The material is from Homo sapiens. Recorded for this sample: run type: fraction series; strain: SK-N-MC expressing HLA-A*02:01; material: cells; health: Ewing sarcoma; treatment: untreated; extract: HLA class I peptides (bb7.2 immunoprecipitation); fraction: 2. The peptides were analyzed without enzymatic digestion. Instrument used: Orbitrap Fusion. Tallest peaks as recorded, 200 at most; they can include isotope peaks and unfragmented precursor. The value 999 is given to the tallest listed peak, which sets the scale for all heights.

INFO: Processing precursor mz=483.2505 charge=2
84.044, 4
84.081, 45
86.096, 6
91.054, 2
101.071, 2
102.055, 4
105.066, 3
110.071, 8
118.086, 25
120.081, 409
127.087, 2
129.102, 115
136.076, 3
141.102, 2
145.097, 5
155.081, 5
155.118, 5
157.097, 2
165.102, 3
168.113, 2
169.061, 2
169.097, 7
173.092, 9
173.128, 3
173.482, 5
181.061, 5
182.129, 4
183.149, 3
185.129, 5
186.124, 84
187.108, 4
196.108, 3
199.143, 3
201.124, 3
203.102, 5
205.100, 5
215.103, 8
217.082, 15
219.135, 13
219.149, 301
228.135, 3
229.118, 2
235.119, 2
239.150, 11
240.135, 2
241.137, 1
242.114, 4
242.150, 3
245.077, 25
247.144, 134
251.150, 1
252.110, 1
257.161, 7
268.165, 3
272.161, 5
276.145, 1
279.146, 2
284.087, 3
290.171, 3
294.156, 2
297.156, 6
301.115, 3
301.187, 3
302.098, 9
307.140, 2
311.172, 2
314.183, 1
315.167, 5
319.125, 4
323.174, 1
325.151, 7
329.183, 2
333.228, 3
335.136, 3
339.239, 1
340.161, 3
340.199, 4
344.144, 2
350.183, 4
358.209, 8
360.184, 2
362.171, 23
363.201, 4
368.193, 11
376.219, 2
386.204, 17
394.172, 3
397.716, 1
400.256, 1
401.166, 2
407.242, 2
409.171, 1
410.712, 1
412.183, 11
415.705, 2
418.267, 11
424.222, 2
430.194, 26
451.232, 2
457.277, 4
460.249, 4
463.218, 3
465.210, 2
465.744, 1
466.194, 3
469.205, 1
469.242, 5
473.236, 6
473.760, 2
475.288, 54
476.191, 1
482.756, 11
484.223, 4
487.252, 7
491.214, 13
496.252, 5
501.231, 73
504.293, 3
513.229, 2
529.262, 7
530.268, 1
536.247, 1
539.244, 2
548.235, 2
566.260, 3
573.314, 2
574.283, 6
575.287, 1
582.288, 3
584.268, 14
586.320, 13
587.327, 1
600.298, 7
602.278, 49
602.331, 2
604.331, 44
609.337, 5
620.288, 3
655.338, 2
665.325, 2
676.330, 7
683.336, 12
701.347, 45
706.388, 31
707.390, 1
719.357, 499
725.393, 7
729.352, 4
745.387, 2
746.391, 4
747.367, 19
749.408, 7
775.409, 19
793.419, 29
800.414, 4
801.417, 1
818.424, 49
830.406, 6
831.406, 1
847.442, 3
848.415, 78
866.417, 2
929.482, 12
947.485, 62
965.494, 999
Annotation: {"118.086": "y1 +V", "219.135": "y2 +T", "290.171": "y3 +A", "418.267": "y4 +K", "475.288": "y5 +G", "604.331": "y6 +E", "719.357": "y7 +D", "360.184": "y7++", "818.424": "y8 +V", "247.144": "b2 +FV", "362.171": "b3 +D", "491.214": "b4 +E", "548.235": "b5 +G", "676.330": "b6 +K", "747.367": "b7 +A", "848.415": "b8 +T", "201.124": "y2-H2O", "272.161": "y3-H2O", "400.256": "y4-H2O", "457.277": "y5-H2O", "586.320": "y6-H2O", "294.156": "y6-NH3++", "701.347": "y7-H2O", "800.414": "y8-H2O", "729.352": "b7-H2O", "830.406": "b8-H2O", "415.705": "b8-H2O++", "219.149": "a2", "463.218": "a4", "965.494": "prec", "145.097": "int(AT-CO)", "155.081": "int(AT-H2O)", "173.092": "int(AT)", "186.124": "int(GK)", "187.108": "int(VD-CO)", "215.103": "int(VD)", "217.082": "int(DE-CO)", "245.077": "int(DE)", "257.161": "int(GKA)", "284.087": "int(DEG-H2O)", "297.156": "int(EGK-H2O)", "301.187": "int(KAT)", "302.098": "int(DEG)", "315.167": "int(EGK)", "344.144": "int(VDE)", "358.209": "int(GKAT)", "386.204": "int(EGKA)", "401.166": "int(VDEG)", "430.194": "int(DEGK)", "84.044": "immonium E-H2O", "84.081": "immonium K-NH3", "102.055": "immonium E", "120.081": "immonium F", "587.327": "y6-H2O isotope", "801.417": "y8-H2O isotope", "831.406": "b8-H2O isotope"}
Putative peptide: FVDEGKATV (secure)
Monoisotopic mass: 964.4866 Da
Error: -0.1 ppm
Intensity explained: 80%
Bonds covered: 8 of 8
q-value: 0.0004
Source protein: Leucine-rich repeat protein 1 (LRR1, Q96L50)
Observed mass: 964.486 Da